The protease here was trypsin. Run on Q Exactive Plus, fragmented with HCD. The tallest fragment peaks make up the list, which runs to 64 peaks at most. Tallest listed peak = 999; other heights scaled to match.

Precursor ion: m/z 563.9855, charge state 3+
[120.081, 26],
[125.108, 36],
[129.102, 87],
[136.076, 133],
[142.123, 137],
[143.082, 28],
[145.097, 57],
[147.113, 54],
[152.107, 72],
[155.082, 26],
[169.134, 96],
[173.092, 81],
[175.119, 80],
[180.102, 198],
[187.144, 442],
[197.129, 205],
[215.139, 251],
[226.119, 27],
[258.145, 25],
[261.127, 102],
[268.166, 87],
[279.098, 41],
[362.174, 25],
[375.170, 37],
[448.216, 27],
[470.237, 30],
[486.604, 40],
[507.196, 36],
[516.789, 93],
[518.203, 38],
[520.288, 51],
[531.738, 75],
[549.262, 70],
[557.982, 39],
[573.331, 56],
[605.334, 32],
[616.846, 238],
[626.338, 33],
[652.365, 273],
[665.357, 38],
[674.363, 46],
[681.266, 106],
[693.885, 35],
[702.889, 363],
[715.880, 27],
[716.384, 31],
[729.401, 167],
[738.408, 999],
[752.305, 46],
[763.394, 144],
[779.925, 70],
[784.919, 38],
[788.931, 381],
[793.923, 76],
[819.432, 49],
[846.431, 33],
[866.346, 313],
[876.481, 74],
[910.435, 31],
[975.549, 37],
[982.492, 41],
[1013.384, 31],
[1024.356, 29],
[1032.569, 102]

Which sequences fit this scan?
LTATASLGVIHRGHEK (prob. 99%)

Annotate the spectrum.
129.102 is y_1-H2O+, 145.097 is internal-TA-CO, 147.113 is y_1+, 155.082 is internal-TA-H2O, 173.092 is internal-TA, 187.144 is a_2+, 197.129 is b_2-H2O+, 215.139 is b_2+, 258.145 is y_2-H2O+, 268.166 is b_3-H2O+, 470.237 is y_4+, 516.789 is y_9++, 557.982 is prec-H2O+++, 573.331 is y_10++, 616.846 is y_11++, 626.338 is y_5+, 652.365 is y_12++, 693.885 is y_13-H2O++, 702.889 is y_13++, 729.401 is y_14-H2O++, 738.408 is y_14++, 763.394 is y_6+, 779.925 is y_15-H2O++, 788.931 is y_15++, 876.481 is y_7+, 975.549 is y_8+, 1032.569 is y_9+
Further peaks fit a co-eluting peptide: LM(+15.99)NAYC(+125.05)DR [z=2] - 175.119 is y_1+, 261.127 is b_2+, 375.170 is b_3+, 518.203 is y_3+, 681.266 is y_4+, 752.305 is y_5+, 866.346 is y_6+, 1013.384 is y_7+